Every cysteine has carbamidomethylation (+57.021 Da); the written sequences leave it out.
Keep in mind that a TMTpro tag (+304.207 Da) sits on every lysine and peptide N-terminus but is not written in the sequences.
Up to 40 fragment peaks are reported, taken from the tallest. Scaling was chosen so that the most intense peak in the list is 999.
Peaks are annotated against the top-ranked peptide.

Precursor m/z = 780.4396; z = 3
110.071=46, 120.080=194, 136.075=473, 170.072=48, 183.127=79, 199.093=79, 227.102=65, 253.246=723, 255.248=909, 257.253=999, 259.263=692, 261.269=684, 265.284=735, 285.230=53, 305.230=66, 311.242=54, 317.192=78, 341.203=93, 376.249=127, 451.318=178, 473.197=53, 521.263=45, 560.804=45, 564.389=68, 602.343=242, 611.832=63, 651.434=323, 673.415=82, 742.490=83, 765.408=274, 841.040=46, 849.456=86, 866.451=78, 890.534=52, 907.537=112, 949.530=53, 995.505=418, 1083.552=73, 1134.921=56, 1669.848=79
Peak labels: 451.318 is y1 +K, 651.434 is y3 +SL, 907.537 is y5 +QQ, 376.249 is b1 +A, 602.343 is b3 +PE, 765.408 is b4 +Y, 866.451 is b5 +T, 995.505 is b6 +E, 890.534 is y5-NH3, 136.075 is imm. Y
Interpretation: APEYTEPLGGLQQSLK, probability 0.99
Modifications: only the fixed ones | Molecular formula: C93[13C]14H173N21[15N]4O32 | Monoisotopic mass: 2338.3030 Da | Mass error: -2.6 ppm | Matched intensity: 26% | Bonds covered: 8 of 15 | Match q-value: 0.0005 | From protein: Breast cancer metastasis-suppressor 1 (Brms1, G3I2H9) | Position in protein: 98-113 | Organism: Cricetulus griseus | Observed mass: 2338.297 Da | Order not fixed by the main ion series: P2-E3, P7-L11, S14-L15

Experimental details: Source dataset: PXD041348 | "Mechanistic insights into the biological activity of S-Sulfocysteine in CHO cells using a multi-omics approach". The sample is from Cricetulus griseus. The sample: run type: fraction series; strain: CHO-K1 GS; material: cells; extract: tryptic peptides, high pH reversed-phase fraction; fraction: fraction 3. Cleavage enzyme: trypsin. The data come from timsTOF Pro.